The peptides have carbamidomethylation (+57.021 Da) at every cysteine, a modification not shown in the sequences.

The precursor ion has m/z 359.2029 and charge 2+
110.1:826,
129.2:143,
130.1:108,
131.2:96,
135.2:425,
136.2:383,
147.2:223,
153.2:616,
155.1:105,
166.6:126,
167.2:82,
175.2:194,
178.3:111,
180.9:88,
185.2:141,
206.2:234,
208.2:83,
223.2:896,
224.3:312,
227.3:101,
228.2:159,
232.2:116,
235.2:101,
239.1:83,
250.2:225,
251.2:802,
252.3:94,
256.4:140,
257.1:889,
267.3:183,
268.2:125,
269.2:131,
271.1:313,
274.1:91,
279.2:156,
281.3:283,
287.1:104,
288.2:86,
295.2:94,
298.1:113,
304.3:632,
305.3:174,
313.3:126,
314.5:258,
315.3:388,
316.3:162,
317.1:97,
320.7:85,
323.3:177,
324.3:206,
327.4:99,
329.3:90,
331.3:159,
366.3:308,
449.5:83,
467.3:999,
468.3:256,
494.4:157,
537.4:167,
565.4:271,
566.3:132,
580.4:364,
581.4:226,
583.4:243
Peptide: HIDAGAK[+6.0201], very high
Chemical formula: C24[13C]6H50N10O10; Calculated mass: 716.3913 Da; Precursor error: -0.0 ppm; Matched intensity: 38%; Bond coverage: 6 of 6; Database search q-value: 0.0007; Measured neutral mass: 716.391 Da
Matched peaks:
135.2,y1-H2O
153.2,y1
223.2,a2
224.3,y2
251.2,b2
281.3,y3
366.3,b3
467.3,y5
468.3,y5 isotope
494.4,b5
565.4,b6
566.3,b6 isotope
580.4,y6

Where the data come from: In terms of species, the sample is from Saccharomyces cerevisiae. Sample details: material: cells; medium: synthetic complete medium (SILAC light/heavy); time: early logarithmic phase. The proteins were cleaved with trypsin. Mass spectrometer LTQ Orbitrap Velos, fragmentation CID. Fragment tolerance: 0.5 m/z.